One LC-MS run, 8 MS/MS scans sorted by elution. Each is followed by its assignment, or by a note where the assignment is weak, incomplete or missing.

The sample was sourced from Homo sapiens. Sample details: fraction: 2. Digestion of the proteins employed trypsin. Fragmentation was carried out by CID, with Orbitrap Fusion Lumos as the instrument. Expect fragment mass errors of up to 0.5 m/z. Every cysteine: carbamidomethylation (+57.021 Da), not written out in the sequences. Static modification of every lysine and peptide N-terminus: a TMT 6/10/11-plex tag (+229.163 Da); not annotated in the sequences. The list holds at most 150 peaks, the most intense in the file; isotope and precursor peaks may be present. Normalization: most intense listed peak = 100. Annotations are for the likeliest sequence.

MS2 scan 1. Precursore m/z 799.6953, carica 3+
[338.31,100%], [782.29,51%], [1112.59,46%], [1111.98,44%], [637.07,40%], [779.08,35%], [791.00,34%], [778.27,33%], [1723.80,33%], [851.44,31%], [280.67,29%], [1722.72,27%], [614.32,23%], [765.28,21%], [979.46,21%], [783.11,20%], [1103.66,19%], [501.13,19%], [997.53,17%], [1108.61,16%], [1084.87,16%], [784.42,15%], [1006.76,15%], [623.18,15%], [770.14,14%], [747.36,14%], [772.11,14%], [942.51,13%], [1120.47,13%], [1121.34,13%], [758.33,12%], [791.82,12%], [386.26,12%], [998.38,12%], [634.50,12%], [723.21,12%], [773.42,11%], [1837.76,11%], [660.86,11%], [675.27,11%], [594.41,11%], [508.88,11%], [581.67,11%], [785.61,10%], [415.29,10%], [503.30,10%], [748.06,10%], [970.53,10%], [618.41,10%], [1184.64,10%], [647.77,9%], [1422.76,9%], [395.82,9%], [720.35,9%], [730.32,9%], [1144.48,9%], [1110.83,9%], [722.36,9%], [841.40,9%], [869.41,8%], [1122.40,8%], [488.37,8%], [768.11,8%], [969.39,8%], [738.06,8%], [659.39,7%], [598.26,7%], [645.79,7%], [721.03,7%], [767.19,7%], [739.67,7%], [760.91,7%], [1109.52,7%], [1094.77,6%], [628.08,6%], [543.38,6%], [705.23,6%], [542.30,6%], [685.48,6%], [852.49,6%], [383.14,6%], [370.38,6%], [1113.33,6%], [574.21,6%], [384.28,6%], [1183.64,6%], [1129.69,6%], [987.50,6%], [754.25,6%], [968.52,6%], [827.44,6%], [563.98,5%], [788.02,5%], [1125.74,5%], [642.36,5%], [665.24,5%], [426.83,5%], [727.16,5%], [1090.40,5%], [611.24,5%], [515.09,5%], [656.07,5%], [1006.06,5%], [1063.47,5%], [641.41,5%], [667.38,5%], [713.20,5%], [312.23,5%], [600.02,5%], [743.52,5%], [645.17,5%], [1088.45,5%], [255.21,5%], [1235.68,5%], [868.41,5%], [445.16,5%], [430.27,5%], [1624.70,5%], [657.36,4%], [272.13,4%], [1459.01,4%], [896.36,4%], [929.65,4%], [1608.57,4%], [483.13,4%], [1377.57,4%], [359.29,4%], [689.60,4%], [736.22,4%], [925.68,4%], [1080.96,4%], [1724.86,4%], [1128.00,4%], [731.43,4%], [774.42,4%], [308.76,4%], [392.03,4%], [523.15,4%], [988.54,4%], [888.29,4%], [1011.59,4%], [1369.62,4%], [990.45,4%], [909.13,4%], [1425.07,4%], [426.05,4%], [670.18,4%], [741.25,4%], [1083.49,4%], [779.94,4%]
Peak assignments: 280.67 = y4^2, 675.27 = y5 +D, 338.31 = y5^2, 395.82 = y6^2 +N(+0.98), 488.37 = y8^2 +NA, 581.67 = y10^2 +GE, 969.39 = y16^2, 359.29 = b1 +E, 623.18 = b3 +TY, 722.36 = b4 +V, 851.44 = b5 +E, 979.46 = b6 +Q, 1108.61 = b7 +E, 647.77 = b9^2 +QG, 1422.76 = b10 +E, 1722.72 = b13 +NAN(+0.98), 1837.76 = b14 +D, 997.53 = b15^2 +R, 1111.98 = b17^2 +ND, 272.13 = y2-H2O, 542.30 = y4-H2O, 657.36 = y5-H2O, 1144.48 = y10-NH3, 852.49 = b5 13C, 1109.52 = b7 13C, 1723.80 = b13 13C
Match: ETYVEQEQGENAN(+0.98)DRNDR - 0.95

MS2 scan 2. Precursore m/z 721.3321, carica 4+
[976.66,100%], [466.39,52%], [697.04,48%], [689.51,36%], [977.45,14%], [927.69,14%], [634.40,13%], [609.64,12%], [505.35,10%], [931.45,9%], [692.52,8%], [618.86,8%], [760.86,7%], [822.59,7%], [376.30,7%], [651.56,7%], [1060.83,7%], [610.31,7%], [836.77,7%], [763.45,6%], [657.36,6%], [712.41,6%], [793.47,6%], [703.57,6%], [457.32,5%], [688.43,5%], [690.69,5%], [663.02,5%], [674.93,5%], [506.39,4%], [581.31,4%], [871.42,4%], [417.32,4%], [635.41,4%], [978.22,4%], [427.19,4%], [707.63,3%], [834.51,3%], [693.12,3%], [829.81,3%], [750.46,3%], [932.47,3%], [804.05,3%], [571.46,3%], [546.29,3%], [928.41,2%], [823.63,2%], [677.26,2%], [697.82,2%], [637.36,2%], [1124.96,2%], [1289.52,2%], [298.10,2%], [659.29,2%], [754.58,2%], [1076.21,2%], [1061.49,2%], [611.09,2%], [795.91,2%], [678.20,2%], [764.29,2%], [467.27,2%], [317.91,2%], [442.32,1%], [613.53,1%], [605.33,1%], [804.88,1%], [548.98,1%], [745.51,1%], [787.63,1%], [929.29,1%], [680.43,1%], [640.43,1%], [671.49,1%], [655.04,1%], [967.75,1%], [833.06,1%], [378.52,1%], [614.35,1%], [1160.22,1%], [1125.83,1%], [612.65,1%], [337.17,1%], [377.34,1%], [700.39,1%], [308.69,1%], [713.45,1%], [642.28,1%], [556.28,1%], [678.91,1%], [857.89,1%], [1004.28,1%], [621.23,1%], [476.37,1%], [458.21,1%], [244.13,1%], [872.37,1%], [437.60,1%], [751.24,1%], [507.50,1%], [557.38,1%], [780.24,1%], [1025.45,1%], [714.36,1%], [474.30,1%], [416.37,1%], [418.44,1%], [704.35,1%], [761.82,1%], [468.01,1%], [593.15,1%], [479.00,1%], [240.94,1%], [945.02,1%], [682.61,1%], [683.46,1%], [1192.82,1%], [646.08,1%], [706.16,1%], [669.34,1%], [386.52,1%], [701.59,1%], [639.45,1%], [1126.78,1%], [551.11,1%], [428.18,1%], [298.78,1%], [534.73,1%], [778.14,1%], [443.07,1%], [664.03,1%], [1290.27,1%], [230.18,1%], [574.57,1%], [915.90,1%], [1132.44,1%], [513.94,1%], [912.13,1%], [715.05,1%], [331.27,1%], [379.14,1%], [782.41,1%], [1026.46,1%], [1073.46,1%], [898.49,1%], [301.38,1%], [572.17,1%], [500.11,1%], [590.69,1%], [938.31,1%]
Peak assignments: 376.30 = y1 +K, 505.35 = y2 +E, 634.40 = y3 +E, 763.45 = y4 +E, 834.51 = y5 +A, 931.45 = y6 +P, 571.46 = y8^2 +PL, 417.32 = b5^2, 609.64 = b8^2 +PCQ, 822.59 = b13-H3PO4^2, 927.69 = b15-H3PO4^2, 976.66 = b15^2 or y16-H3PO4^2, 697.04 = parent-H3PO4^4, 377.34 = y1 13C, 506.39 = y2 13C, 635.41 = y3 13C, 764.29 = y4 13C, 932.47 = y6 13C
Match: RSEACPCQPDSGS(+79.97)PLPAEEEK - 0.70 / RSEACPCQPDS(+79.97)GSPLPAEEEK - 0.25
Too few site-determining ions to place the modification firmly.

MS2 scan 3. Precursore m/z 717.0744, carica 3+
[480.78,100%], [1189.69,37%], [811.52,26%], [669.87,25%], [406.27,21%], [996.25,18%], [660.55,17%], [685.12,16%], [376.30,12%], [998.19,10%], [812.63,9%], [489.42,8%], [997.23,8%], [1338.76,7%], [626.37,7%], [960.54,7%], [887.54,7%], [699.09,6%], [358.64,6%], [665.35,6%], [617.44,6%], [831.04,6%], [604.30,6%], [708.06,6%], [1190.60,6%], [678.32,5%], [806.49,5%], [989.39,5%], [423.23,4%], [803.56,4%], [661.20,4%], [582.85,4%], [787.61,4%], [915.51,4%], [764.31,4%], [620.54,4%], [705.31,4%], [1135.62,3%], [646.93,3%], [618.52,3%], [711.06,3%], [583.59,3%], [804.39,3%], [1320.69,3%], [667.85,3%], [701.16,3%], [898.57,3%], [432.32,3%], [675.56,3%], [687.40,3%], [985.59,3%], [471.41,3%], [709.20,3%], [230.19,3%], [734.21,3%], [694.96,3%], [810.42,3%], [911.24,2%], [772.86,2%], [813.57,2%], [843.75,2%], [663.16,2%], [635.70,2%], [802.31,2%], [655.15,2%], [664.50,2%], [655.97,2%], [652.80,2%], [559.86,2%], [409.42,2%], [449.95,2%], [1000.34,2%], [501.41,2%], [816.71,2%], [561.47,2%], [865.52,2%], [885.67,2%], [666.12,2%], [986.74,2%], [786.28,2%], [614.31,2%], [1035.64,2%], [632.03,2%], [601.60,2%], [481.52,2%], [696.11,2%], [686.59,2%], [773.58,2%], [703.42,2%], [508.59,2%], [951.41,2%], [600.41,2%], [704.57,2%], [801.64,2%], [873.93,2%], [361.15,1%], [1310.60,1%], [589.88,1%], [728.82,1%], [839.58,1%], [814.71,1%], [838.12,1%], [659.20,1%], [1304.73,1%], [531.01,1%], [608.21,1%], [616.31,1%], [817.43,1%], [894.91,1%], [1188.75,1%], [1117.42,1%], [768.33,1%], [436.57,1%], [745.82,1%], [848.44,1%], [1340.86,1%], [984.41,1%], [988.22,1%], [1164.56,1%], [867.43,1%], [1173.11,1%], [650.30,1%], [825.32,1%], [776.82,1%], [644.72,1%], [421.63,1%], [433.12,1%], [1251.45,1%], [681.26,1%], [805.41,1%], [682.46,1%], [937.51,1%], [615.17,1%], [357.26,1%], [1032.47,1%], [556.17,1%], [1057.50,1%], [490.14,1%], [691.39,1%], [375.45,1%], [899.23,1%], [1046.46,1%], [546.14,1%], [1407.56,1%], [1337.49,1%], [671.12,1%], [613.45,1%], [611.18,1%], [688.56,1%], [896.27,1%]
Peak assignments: 376.30 = y1 +K, 489.42 = y2 +I, 617.44 = y3 +Q, 811.52 = y5 +PP, 406.27 = y5^2, 898.57 = y6 +S, 449.95 = y6^2, 985.59 = y7 +S, 1189.69 = y9 +GF, 652.80 = y10^2 +N(+0.98), 423.23 = b3^2 +EKE, 960.54 = b4 +N(+0.98), 480.78 = b4^2, 582.85 = b6^2 +GF, 626.37 = b7^2 +S, 1338.76 = b8 +S, 669.87 = b8^2, 831.04 = b11^2 +PPQ, 471.41 = y2-H2O, 1320.69 = b8-H2O, 618.52 = y3 13C, 812.63 = y5 13C, 986.74 = y7 13C, 1190.60 = y9 13C
Match: EKEN(+0.98)GFSSPPQIK - 0.98

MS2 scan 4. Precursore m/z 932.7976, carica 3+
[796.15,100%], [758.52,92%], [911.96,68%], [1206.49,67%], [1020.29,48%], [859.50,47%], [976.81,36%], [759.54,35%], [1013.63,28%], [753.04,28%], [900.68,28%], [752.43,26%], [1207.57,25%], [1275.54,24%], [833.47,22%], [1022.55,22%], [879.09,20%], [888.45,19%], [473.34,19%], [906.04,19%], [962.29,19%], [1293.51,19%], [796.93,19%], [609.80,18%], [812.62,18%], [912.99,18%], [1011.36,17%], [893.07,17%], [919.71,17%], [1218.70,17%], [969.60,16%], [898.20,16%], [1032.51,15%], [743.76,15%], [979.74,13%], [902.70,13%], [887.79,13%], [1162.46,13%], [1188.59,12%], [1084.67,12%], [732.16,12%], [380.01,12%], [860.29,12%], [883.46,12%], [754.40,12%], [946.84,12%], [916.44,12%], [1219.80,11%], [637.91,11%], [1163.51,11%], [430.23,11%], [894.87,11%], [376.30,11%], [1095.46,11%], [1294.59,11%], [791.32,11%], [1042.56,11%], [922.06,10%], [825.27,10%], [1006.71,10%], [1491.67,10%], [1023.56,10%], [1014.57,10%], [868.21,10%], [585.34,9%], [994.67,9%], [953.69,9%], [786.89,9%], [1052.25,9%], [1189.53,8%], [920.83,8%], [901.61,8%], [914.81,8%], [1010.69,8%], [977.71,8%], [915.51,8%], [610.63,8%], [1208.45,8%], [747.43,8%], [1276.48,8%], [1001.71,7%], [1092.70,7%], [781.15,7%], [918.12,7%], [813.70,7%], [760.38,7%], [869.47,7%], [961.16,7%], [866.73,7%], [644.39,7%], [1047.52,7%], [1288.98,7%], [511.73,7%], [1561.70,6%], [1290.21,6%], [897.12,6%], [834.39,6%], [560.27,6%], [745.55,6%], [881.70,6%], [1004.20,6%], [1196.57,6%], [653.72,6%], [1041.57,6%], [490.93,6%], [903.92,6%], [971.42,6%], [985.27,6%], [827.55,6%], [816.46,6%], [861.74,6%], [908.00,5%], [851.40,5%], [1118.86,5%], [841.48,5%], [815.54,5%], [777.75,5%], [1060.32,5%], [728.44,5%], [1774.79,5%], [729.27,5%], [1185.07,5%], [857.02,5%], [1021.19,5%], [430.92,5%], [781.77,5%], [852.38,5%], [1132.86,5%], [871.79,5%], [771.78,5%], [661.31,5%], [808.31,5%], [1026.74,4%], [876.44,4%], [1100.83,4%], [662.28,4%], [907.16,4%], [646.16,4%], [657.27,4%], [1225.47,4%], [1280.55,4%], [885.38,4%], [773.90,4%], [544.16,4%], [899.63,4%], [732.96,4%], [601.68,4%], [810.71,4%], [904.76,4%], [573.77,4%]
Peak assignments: 376.30 = y1 +K, 473.34 = y2 +P, 758.52 = y5 +PTS, 859.50 = y6 +T, 430.23 = y6^2, 1022.55 = y7 +Y, 1218.70 = y9 +PV, 609.80 = y9^2, 752.43 = y12^2 +PTS, 796.15 = y13^2 +S, 976.81 = y16^2 +PTY, 1206.49 = b8, 1293.51 = b9 +S, 1491.67 = b11 +PT, 1774.79 = b14 +SPV, 969.60 = b15^2 +Y, 1020.29 = b16^2 +T, 841.48 = y6-H2O, 747.43 = b5-H3PO4, 1188.59 = b8-H2O, 1275.54 = b9-H2O, 879.09 = b14-H2O^2, 1162.46 = b19^2 or b20-H3PO4^2, 759.54 = y5 13C, 1023.56 = y7 13C, 1189.53 = b8-H2O 13C, 1207.57 = b8 13C, 1219.80 = y9 13C, 1276.48 = b9-H2O 13C, 1294.59 = b9 13C
Match: YSPTS(+79.97)PTYSPTSPVYTPTSPK - 0.65 / YS(+79.97)PTSPTYSPTSPVYTPTSPK - 0.15 / YSPTSPTY(+79.97)SPTSPVYTPTSPK - 0.10
Too few site-determining ions to place the modification firmly.

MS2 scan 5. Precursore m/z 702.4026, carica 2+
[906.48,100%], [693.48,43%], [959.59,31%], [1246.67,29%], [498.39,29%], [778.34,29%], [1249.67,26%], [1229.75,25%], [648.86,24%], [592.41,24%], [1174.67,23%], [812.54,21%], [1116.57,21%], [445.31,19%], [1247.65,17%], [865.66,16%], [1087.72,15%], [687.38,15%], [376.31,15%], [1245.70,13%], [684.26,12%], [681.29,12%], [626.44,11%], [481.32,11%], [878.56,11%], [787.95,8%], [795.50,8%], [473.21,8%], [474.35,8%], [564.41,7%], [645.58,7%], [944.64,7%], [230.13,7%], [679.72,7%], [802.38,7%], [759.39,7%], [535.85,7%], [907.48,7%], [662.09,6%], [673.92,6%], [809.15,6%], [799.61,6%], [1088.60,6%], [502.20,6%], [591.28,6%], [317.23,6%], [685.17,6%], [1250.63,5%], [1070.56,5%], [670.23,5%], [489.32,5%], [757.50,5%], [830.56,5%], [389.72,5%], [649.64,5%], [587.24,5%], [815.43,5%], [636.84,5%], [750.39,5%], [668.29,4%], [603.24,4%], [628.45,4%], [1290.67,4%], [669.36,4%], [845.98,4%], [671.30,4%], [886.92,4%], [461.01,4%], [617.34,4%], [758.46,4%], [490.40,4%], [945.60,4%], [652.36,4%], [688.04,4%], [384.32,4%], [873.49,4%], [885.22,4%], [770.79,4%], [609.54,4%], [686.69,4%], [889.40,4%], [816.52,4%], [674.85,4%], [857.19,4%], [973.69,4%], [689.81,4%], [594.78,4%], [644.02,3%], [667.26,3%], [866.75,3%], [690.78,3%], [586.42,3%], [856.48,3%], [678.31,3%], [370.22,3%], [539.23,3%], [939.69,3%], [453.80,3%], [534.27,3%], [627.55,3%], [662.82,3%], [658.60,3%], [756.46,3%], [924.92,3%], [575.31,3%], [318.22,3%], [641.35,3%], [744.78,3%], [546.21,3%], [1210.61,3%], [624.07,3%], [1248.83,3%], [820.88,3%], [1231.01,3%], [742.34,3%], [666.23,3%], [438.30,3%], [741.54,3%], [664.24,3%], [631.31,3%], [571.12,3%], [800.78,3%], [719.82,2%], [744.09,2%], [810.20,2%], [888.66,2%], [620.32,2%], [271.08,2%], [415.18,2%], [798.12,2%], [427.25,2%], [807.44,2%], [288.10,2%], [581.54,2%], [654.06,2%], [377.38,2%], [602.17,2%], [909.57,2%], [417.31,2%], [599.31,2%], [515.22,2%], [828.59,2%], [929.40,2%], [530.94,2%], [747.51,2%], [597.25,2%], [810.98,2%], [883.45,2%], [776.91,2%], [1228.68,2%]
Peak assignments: 498.39 = y4, 626.44 = y5 +Q, 812.54 = y6 +W, 959.59 = y7 +F, 1087.72 = y8 +Q, 317.23 = b1 +S, 445.31 = b2 +Q, 592.41 = b3 +F, 778.34 = b4 +W, 906.48 = b5 +Q, 1116.57 = b7 +PL, 1229.75 = b8 +L, 384.32 = y3-NH3, 481.32 = y4-NH3, 795.50 = y6-NH3, 427.25 = b2-H2O, 575.31 = b3-NH3, 417.31 = a2, 564.41 = a3, 878.56 = a5, 693.48 = parent-H2O^2, 627.55 = y5 13C, 907.48 = b5 13C, 1088.60 = y8 13C
Match: SQFWQPLLR - 0.99

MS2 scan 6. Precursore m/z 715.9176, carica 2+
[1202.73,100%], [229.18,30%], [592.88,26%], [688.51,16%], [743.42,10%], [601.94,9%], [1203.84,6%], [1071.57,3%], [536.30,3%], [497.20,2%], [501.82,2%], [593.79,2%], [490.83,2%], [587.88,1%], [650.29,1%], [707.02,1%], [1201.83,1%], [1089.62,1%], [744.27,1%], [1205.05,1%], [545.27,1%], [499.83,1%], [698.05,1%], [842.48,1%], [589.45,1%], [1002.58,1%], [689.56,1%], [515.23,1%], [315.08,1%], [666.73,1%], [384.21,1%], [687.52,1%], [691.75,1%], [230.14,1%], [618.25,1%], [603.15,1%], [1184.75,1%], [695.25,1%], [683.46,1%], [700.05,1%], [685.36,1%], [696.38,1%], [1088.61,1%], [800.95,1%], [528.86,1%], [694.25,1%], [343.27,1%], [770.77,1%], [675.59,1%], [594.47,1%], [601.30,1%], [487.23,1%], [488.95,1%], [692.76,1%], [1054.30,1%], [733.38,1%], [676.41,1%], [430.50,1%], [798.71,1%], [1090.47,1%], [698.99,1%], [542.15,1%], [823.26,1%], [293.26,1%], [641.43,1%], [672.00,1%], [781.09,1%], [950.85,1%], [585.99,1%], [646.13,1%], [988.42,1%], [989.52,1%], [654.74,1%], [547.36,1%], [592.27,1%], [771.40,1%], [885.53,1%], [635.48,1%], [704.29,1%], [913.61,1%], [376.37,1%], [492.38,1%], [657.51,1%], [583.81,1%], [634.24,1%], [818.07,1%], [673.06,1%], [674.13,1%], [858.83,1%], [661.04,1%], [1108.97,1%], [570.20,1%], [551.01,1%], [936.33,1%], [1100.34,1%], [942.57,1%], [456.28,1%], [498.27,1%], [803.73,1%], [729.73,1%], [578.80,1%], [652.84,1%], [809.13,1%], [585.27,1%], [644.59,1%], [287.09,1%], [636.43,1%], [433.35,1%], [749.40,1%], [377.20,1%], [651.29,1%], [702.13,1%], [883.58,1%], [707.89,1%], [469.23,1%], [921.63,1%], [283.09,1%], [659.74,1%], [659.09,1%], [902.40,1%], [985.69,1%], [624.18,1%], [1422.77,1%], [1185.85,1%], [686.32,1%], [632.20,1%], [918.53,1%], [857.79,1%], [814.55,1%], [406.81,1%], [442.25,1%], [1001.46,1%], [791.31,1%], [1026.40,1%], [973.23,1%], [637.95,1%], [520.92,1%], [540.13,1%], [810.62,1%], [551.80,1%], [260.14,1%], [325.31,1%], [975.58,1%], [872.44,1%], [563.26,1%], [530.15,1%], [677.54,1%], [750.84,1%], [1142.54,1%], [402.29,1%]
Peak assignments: 229.18 = y2 +PL, 743.42 = y7, 688.51 = b4, 501.82 = b7^2 +PGC, 1202.73 = b9 +SI, 1071.57 = b8-H2O, 689.56 = b4 13C, 744.27 = y7 13C, 1203.84 = b9 13C
Match: IVFVPGCSIPL - 0.85 / something else - 0.15

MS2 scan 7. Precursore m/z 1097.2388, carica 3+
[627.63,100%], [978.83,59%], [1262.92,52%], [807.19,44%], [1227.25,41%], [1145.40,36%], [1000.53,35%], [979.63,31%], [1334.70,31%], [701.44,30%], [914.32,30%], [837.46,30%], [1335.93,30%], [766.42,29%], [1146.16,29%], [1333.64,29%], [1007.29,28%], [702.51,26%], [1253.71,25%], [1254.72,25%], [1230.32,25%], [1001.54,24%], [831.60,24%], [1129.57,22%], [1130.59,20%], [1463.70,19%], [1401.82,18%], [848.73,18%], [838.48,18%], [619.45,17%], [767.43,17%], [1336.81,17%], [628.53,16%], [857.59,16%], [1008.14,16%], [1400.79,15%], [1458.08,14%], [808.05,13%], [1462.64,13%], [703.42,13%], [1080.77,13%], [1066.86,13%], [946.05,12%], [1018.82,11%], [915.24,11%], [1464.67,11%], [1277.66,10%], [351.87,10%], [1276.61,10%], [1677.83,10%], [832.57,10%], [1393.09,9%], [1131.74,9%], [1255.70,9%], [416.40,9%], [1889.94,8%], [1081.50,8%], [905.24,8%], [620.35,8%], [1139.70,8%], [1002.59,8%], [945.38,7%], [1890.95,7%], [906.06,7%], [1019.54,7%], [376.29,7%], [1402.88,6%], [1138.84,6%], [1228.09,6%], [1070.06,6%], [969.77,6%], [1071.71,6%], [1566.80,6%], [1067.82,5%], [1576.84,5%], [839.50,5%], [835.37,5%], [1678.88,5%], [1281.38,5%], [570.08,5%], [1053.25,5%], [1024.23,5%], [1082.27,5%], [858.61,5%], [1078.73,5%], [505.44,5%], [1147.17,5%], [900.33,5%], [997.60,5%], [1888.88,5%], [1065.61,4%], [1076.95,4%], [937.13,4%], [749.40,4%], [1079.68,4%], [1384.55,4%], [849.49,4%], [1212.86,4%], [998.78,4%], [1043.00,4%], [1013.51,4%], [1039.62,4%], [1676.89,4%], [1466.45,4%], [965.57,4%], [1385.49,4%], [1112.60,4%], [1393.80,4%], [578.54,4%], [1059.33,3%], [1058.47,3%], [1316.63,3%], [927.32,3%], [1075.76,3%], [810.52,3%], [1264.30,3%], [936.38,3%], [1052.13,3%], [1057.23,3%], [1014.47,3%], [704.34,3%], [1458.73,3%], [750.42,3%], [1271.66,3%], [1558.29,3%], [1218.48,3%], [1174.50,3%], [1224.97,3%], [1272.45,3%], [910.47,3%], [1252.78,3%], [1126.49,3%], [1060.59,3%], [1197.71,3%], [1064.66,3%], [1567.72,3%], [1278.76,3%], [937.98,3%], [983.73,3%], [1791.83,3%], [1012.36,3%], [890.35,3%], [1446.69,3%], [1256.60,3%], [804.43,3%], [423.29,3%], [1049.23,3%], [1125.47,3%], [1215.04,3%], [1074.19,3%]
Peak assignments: 376.29 = y1 +K, 505.44 = y2 +E, 767.43 = y4 +FN(+0.98), 838.48 = y5 +A, 1001.54 = y6 +Y, 1130.59 = y7 +E, 1277.66 = y8 +F, 1334.70 = y9 +G, 1463.70 = y10 +E, 1576.84 = y11 +L, 1677.83 = y12 +T, 1889.94 = y14 +PD, 1230.32 = y19^2, 351.87 = b2^2 +KD, 831.60 = b3 +E, 416.40 = b3^2, 1138.84 = b6 +PPL, 1253.71 = b7 +D, 627.63 = b7^2, 1400.79 = b8 +F, 807.19 = b10^2 +PD, 857.59 = b11^2 +T, 914.32 = b12^2 +L, 978.83 = b13^2 +E, 1007.29 = b14^2 +G, 1080.77 = b15^2 +F, 1145.40 = b16^2 +E, 1393.09 = b20^2, 1458.08 = b21^2 +E, 1112.60 = y7-H2O, 1316.63 = y9-H2O, 1446.69 = y10-NH3, 848.73 = b11-H2O^2, 905.24 = b12-H2O^2, 832.57 = b3 13C, 1002.59 = y6 13C, 1131.74 = y7 13C, 1254.72 = b7 13C, 1278.76 = y8 13C, 1464.67 = y10 13C, 1678.88 = y12 13C, 1890.95 = y14 13C
Match: KDEPPLDFPDTLEGFEYAFN(+0.98)EK - 0.75 / KDEPPLDFPDTLEGFEYAFNEK at M+1 - 0.15
The 1 Da shift has two readings: isotope or deamidation.

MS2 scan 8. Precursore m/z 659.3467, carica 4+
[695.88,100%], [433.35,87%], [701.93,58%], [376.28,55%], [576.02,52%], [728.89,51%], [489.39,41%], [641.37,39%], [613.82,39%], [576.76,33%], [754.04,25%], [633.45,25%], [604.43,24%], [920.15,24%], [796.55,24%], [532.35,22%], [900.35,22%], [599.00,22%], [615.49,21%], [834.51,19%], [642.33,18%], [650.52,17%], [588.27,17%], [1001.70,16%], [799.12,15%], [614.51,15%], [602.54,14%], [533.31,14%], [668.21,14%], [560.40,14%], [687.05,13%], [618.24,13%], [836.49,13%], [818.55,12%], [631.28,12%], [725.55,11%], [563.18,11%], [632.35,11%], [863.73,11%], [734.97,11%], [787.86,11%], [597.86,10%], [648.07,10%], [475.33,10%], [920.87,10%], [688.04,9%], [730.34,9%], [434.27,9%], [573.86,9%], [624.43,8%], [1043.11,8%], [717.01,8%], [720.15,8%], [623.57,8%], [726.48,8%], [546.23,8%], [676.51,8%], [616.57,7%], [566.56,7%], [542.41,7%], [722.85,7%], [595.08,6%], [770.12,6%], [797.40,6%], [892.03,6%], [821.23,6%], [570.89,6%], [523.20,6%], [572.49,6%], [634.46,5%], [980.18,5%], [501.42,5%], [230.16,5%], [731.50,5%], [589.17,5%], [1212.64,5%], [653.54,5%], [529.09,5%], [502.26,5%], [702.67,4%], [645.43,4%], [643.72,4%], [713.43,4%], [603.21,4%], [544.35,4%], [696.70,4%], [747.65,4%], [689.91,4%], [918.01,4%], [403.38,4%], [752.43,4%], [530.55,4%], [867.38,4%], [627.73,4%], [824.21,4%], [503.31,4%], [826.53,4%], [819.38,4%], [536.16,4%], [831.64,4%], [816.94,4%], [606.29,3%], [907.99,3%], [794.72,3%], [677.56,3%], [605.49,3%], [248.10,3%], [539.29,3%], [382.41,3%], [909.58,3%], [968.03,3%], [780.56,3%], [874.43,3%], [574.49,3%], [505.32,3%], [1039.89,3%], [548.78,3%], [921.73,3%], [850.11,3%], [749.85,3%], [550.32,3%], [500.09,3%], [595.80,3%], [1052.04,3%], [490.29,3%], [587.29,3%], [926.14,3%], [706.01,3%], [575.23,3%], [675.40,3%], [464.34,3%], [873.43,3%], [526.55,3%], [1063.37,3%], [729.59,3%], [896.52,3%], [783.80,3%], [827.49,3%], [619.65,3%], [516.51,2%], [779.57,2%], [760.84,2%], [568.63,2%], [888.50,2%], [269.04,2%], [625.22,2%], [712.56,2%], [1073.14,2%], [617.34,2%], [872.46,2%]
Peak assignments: no ion series assigned
Match: no confident match